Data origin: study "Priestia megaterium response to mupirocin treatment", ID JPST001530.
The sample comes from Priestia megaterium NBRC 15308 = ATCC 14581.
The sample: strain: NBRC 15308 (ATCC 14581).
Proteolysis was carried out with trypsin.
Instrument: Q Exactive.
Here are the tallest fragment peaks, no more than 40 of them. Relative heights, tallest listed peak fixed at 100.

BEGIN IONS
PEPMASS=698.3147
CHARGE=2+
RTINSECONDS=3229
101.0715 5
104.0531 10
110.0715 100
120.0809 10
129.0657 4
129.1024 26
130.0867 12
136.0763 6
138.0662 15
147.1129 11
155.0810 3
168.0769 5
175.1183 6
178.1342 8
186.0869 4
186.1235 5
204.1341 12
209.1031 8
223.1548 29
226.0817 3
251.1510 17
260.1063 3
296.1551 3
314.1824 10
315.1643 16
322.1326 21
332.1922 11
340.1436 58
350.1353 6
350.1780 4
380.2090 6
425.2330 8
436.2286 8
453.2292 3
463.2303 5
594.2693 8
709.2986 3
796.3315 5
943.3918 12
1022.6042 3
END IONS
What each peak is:
- y(1) +K, 147.1129
- y(2) +G, 204.1341
- y(3) +Q, 332.1922
- y(4) +M, 463.2303
- y(5) +M, 594.2693
- y(6) +D, 709.2986
- y(7) +S, 796.3315
- y(8) +F, 943.3918
- b(3) +MAH, 340.1436
- b(4) +I, 453.2292
- y(1)-H2O, 129.1024
- y(1)-NH3, 130.0867
- y(2)-H2O, 186.1235
- y(3)-H2O, 314.1824
- y(3)-NH3, 315.1643
- b(3)-H2O, 322.1326
- a(4), 425.2330
- int QG, 186.0869
- int AH, 209.1031
- int HI-CO, 223.1548
- int HI, 251.1510
- int MQ, 260.1063
- int FSD, 350.1353
- imm. Q, 101.0715
- imm. M, 104.0531
- imm. H, 110.0715
- imm. F, 120.0809
Best match: MAHIFSDMMQGK [99%]
Modifications: none
Molecular formula: C59H94N16O17S3
Mass error: +0.2 ppm
Share of listed intensity explained: 85%
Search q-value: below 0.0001
Species: Priestia megaterium
Neutral mass: 1394.615 Da